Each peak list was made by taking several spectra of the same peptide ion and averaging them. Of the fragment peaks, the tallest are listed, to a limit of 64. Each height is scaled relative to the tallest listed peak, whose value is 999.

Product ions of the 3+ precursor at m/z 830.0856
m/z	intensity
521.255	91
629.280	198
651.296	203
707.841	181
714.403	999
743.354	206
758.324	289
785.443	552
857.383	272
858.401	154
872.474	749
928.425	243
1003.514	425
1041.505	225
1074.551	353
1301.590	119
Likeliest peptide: AAEQSAAEVALMEIAMSAPVTEIR
Confidence: strong, 90%
PTMs: none; Intensity explained: 87%; Cleavages seen: 11 of 23; Stretches of unproven order: A1-A7, M12-E13, P19-R24
Explained peaks:
mz,ion
629.280,b(7)
714.403,y(6)
758.324,b(8)
785.443,y(7)
857.383,b(9)
858.401,b(9) M+1
872.474,y(8)
928.425,b(10)
1003.514,y(9)
1041.505,b(11)
1074.551,y(10)
1301.590,b(13)

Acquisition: The sample derives from Zea mays. Precursor fragmentation: CID.